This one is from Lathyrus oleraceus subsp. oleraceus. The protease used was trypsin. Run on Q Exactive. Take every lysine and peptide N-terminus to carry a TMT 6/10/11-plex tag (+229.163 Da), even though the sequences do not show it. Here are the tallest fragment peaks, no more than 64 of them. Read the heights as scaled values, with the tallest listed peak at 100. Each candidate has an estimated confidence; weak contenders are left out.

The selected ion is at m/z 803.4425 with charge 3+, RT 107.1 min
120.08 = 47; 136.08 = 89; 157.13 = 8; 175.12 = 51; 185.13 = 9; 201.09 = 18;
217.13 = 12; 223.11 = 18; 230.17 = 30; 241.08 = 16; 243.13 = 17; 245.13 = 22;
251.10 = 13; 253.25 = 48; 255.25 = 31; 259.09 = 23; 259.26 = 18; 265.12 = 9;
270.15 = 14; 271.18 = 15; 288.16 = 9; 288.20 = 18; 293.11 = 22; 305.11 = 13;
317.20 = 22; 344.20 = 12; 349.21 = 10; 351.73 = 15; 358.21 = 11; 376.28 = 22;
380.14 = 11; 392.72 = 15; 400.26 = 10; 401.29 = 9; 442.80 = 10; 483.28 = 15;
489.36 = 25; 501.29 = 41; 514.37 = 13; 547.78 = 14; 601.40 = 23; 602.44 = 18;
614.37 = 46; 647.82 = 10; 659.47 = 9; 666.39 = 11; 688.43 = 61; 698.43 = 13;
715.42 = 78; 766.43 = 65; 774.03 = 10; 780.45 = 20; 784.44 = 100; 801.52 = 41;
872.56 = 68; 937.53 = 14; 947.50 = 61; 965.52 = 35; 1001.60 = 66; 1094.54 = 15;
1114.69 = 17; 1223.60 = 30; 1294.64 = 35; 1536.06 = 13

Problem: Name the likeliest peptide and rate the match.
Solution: SPSLTSYEEALEALSSLIIR
Estimated confidence: high

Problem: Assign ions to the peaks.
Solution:
136.08,imm Y
157.13,int AL-CO
175.12,y_1+
185.13,int AL
201.09,int EA
223.11,int SY-CO
230.17,tag ion
241.08,int EE-H2O
243.13,int LE
251.10,int SY
259.09,int EE
265.12,int YE-CO
270.15,int LSS-H2O
271.18,y_2-NH3+
288.16,int LSS
288.20,y_2+
293.11,int YE
317.20,b_1+
380.14,int SYE
401.29,y_3+
483.28,b_3-H2O+
501.29,b_3+
514.37,y_4+
601.40,y_5+
614.37,b_4+
688.43,y_6+
715.42,b_5+
784.44,b_6-H2O+
801.52,y_7+
872.56,y_8+
947.50,b_7-H2O+
965.52,b_7+
1001.60,y_9+
1223.60,b_9+
1294.64,b_10+

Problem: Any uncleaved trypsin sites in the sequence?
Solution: Missed sites: 0.

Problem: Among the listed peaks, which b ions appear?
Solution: b1, b3, b4, b5, b7, b9 and b10.